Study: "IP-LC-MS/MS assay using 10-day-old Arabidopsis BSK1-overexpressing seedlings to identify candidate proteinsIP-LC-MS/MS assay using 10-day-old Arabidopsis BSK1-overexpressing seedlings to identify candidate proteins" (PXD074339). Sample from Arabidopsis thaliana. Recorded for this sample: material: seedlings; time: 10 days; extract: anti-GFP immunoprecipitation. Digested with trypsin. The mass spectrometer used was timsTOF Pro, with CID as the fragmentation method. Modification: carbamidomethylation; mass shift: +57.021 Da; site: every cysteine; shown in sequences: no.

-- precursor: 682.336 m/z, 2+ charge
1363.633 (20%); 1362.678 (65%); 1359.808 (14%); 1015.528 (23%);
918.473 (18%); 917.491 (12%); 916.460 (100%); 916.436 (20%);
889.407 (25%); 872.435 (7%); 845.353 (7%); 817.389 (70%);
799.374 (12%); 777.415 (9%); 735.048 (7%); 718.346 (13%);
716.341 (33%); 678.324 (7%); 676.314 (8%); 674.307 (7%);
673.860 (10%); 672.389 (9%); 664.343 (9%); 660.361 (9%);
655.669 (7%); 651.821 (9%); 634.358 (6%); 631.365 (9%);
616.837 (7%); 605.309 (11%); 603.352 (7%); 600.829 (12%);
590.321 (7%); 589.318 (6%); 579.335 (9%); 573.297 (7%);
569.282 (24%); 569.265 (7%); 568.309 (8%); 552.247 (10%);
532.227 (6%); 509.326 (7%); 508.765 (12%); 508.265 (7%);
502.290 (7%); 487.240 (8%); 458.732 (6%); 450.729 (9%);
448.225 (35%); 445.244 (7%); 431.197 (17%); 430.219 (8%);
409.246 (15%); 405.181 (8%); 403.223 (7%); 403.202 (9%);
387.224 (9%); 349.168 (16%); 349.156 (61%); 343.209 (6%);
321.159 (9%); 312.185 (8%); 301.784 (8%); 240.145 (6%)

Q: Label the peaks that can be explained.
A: [(312.185, "y2 +HR"), (569.265, "y4 +CP"), (716.341, "y5 +F"), (817.389, "y6 +T"), (916.460, "y7 +V"), (458.732, "y7 2+"), (1015.528, "y8 +V"), (508.265, "y8 2+"), (349.156, "b3 +ANY"), (448.225, "b4 +V"), (552.247, "y4-NH3"), (799.374, "y6-H2O"), (430.219, "b4-H2O"), (431.197, "b4-NH3"), (321.159, "a3")]

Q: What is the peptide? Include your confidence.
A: ANYVVTFCPHR, 0.99

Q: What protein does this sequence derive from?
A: Thaumatin-like protein (AXX17_At1g67870, A0A178W659), residues 252 to 262 (not unique: other genes encoding it, 2).

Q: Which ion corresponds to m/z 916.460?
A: m/z 916.460 is identified as y7, representing the last 7 residues (VTFCPHR), charge 1+.